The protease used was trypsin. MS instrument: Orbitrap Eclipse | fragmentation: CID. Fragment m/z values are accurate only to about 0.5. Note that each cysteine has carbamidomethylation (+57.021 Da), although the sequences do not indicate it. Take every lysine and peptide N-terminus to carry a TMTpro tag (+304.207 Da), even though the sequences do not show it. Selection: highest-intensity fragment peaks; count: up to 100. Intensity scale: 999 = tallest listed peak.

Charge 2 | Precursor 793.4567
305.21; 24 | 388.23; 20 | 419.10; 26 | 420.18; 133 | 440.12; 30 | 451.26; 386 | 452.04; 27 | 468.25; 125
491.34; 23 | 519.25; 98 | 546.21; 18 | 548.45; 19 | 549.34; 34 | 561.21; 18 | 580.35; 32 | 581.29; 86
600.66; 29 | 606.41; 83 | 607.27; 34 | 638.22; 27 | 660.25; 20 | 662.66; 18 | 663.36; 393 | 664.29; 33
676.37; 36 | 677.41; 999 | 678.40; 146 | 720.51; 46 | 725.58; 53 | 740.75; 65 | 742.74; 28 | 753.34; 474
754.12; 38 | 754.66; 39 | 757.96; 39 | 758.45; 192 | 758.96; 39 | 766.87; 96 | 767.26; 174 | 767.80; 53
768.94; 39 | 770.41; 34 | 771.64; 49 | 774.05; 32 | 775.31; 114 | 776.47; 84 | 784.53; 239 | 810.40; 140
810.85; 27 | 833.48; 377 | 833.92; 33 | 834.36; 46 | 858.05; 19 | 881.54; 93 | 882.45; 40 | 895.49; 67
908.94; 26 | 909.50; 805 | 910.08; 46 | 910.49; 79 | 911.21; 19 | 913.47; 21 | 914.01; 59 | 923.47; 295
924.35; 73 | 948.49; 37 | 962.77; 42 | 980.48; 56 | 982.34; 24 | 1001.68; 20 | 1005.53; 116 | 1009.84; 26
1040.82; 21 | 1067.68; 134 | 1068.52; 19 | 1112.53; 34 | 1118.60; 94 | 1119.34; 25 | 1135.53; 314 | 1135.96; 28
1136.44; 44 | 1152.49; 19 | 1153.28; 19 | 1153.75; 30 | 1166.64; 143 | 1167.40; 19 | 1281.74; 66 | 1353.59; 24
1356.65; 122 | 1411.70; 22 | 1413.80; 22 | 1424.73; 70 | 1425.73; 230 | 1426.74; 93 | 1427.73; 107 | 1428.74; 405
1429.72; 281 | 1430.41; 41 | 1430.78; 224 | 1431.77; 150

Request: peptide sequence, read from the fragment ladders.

The 2+ precursor ion, m/z 793.4567, has neutral mass 1584.899 Da.

y ions in order from the C-terminus, measured from water plus a proton (19.018):
y1 451.26: +432.24 = K(+304.21)
y2 580.35: +129.09 = E
y3 677.41: +97.06 = P
y4 776.47: +99.06 = V
y5 833.48: +57.01 = G
y6 980.48: +147.00 = F
y7 1067.68: +87.20 = S
y8 1166.64: +98.96 = V
Whole peptide (MH+) minus the last y ion: 419.27 = D with the terminal +304.21

b ladder from the N-terminus, baseline proton = 1.007:
b1 420.18: +419.17 = D with the terminal +304.21
b2 519.25: +99.07 = V
b3 606.41: +87.16 = S
b4 753.34: +146.93 = F
b5 810.40: +57.06 = G
b6 909.50: +99.10 = V
b8 1135.53: +226.03 = maybe E + P, or L/I + L/I; order not shown
Between the last b ion and the whole peptide (MH+ - H2O): 432.37 = K(+304.21)

It matches DVSFGVPEK, which is 1584.901 Da by calculation.

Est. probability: 99%
Labelled peaks:
y3+ 677.41
b6+ 909.50
b4+ 753.34
y1+ 451.26
y5+ 833.48
b8+ 1135.53
precursor-H2O++ 784.53
y4-H2O+ 758.45
y3+ M+1 678.40
y8+ 1166.64
b5+ 810.40
y7+ 1067.68
b1+ 420.18
b2+ 519.25
y4+ 776.47
b3+ 606.41
y6+ 980.48
b3+ M+1 607.27
y2+ 580.35
a2+ 491.34
y7+ M+1 1068.52